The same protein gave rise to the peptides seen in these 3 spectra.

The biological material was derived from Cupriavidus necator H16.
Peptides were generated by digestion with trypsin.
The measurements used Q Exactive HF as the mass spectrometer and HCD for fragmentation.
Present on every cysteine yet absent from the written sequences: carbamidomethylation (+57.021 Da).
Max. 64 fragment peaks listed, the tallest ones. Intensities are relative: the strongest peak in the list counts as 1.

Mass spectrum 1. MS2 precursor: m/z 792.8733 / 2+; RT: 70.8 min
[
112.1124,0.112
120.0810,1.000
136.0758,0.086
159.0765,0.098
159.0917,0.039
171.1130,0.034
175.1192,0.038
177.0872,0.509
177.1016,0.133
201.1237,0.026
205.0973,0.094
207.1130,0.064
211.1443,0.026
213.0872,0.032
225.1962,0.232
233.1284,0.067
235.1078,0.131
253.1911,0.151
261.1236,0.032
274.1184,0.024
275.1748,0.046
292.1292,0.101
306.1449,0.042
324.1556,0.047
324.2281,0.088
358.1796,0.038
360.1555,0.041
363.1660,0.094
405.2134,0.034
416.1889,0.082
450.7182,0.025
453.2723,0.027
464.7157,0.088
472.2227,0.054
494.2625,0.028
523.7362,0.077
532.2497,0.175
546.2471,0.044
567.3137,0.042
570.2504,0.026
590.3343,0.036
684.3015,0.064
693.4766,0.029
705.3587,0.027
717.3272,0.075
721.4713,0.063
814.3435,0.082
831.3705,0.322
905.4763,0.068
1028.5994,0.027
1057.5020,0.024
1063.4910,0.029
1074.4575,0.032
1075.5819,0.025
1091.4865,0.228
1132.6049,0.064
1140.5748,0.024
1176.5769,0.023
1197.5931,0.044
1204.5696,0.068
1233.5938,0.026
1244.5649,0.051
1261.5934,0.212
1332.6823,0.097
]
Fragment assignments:
177.0872: y2 +SA
324.1556: y3 +F
494.2625: y5 +LG
360.1555: b3 +FPD
717.3272: b6 +PLM[Oxidation]
831.3705: b7 +N
1091.4865: b9 +PY
1204.5696: b10 +L
1261.5934: b11 +G
159.0765: y2-H2O
306.1449: y3-H2O
363.1660: y4-H2O
814.3435: b7-NH3
1074.4575: b9-NH3
1140.5748: b10-CH4SO
1197.5931: b11-CH4SO
1244.5649: b11-NH3
1063.4910: a9
1176.5769: a10
1233.5938: a11
171.1130: internal LG
177.1016: internal GF-CO
205.0973: internal GF
207.1130: internal FS-CO
211.1443: internal PL
213.0872: internal PD
233.1284: internal PY-CO
235.1078: internal FS
261.1236: internal PY
274.1184: internal GFS-H2O
292.1292: internal GFS
358.1796: internal PLM[Oxidation]
405.2134: internal LGFS
472.2227: internal PLM[Oxidation]N
684.3015: internal PDPLM[Oxidation]N
120.0810: immonium F
136.0758: immonium Y
Interpretation: FPDPLM[Oxidation]NPYLGFSA, firm, 98%

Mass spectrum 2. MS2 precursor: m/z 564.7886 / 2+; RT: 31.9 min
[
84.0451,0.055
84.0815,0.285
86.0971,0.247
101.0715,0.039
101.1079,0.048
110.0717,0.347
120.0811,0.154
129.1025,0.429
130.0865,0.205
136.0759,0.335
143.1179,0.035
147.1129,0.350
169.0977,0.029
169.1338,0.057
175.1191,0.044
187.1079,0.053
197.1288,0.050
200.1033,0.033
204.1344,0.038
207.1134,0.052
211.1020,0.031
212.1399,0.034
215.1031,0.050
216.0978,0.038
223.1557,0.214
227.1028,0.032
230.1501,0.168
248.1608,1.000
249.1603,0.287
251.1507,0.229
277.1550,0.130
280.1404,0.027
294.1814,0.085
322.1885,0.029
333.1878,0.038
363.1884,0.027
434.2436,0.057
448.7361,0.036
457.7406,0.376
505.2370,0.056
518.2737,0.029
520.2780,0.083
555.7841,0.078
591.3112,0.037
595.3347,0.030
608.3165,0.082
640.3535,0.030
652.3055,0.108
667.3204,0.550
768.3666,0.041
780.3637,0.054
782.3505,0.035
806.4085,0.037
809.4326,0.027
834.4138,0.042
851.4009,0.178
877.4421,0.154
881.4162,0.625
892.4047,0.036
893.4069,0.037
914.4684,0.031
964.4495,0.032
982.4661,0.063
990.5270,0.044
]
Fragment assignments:
147.1129: y1 +K
248.1608: y2 +T
363.1884: y3 +D
914.4684: y7
457.7406: y7^2
215.1031: b2 +VD
518.2737: b4 +FR
881.4162: b7 +FTD
982.4661: b8 +T
129.1025: y1-H2O
130.0865: y1-NH3
230.1501: y2-H2O
448.7361: y7-H2O^2
964.4495: b8-H2O
187.1079: a2
555.7841: parent-H2O^2
84.0815: immonium K-NH3
101.1079: immonium K
120.0811: immonium F
Interpretation: VDFRFTDTK, firm, 98%

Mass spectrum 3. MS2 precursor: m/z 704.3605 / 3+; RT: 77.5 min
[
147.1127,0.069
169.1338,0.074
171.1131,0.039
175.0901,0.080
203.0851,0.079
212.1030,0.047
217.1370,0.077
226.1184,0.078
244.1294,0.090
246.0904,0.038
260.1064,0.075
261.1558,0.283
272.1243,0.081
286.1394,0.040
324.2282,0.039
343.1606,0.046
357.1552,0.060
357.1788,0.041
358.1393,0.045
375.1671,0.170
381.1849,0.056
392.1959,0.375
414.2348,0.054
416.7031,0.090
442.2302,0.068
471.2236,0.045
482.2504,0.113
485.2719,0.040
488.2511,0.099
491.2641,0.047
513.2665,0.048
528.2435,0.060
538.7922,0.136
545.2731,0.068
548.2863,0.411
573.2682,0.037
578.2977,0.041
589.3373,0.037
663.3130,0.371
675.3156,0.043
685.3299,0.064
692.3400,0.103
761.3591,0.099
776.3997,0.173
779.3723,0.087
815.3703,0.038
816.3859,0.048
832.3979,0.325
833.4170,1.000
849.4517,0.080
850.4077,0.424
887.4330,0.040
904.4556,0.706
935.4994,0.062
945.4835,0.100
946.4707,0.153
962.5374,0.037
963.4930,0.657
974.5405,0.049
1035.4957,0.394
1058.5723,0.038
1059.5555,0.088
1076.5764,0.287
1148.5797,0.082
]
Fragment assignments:
147.1127: y1 +K
261.1558: y2 +N
392.1959: y3 +M
491.2641: y4 +V
548.2863: y5 +G
663.3130: y6 +D
776.3997: y7 +L
833.4170: y8 +G
904.4556: y9 +A
1035.4957: y10 +M
1148.5797: y11 +L
212.1030: b2 +NP
375.1671: b3 +Y
488.2511: b4 +L
545.2731: b5 +G
692.3400: b6 +F
779.3723: b7 +S
850.4077: b8 +A
963.4930: b9 +L
1076.5764: b10 +L
244.1294: y2-NH3
816.3859: y8-NH3
887.4330: y9-NH3
357.1552: b3-H2O
358.1393: b3-NH3
471.2236: b4-NH3
528.2435: b5-NH3
675.3156: b6-NH3
761.3591: b7-H2O
832.3979: b8-H2O
945.4835: b9-H2O
946.4707: b9-NH3
1058.5723: b10-H2O
1059.5555: b10-NH3
935.4994: a9
171.1131: internal LG
175.0901: internal MA-CO
203.0851: internal MA
246.0904: internal MN
260.1064: internal MAG
272.1243: internal DGV
286.1394: internal GLD
343.1606: internal GLDG
357.1788: internal AGLD
578.2977: internal PYLGF
Interpretation: NPYLGFSALLMAGLDGVMNK, firm, 99%

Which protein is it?
Glutamine synthetase (glnA1, Q0K990).

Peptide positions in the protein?
VDFRFTDTK (20-28), FPDPLMNPYLGFSA (363-376), NPYLGFSALLMAGLDGVMNK (369-388).

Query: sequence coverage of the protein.
Covered: 35 of 471 residues = 7%.